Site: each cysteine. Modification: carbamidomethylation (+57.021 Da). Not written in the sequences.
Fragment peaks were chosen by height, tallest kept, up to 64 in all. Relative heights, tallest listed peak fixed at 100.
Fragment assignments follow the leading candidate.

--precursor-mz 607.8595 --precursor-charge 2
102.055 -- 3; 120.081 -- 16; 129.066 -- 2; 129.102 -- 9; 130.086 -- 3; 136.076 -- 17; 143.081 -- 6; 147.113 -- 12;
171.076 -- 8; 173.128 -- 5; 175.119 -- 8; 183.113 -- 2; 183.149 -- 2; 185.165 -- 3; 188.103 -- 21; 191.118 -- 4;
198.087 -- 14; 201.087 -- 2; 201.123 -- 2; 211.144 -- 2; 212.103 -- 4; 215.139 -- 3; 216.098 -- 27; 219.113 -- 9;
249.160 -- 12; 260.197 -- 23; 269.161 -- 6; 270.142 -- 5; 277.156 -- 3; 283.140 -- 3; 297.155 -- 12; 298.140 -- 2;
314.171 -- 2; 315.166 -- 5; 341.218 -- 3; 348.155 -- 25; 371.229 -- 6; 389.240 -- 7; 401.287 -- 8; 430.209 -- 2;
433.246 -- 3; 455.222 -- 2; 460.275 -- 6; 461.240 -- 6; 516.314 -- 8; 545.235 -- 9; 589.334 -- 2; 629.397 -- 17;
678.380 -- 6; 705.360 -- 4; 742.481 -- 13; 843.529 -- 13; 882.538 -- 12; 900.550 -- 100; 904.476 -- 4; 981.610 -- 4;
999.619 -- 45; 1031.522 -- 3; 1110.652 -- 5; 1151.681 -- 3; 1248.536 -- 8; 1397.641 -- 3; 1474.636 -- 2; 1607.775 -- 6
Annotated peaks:
- 900.55: y8
- 999.62: y9
- 216.10: b2
- 188.10: a2
- 629.40: y5
- 198.09: b2-H2O
- 843.53: y7
- 742.48: y6
- 297.16: b3-H2O
- 882.54: y8-H2O
- 401.29: y3
- 516.31: y4
- 175.12: y1
- 371.23: int VGTL
- 173.13: int TV-CO
- 315.17: b3
- 981.61: y9-H2O
- 215.14: int TL
- 201.12: int TV
- 298.14: b3-NH3
- 455.22: b5-H2O
- 183.11: int TV-H2O
First choice: NTVGTLLDLLR
Match probability: 99%
Modifications: none | Calculated mass: 1213.7030 Da | Explained intensity: 56% | Bonds covered: 8 of 10 | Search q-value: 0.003 | Neutral mass: 1213.704 Da | Order not shown by the fragments: N1-T2

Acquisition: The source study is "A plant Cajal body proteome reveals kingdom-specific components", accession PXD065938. The sample was taken from Nicotiana benthamiana. Experimental condition: material: leaf nuclear fractions and isolated Cajal bodies; extract: fluorescence-activated sorted nuclei and particles, crosslink reversed; method: label-free, Orbitrap Exploris 480, top20 HCD; pooled peak list. The proteins had been digested by trypsin. These are deconvoluted peaks, so an ion of higher charge, the precursor included, can appear at its 1+ m/z.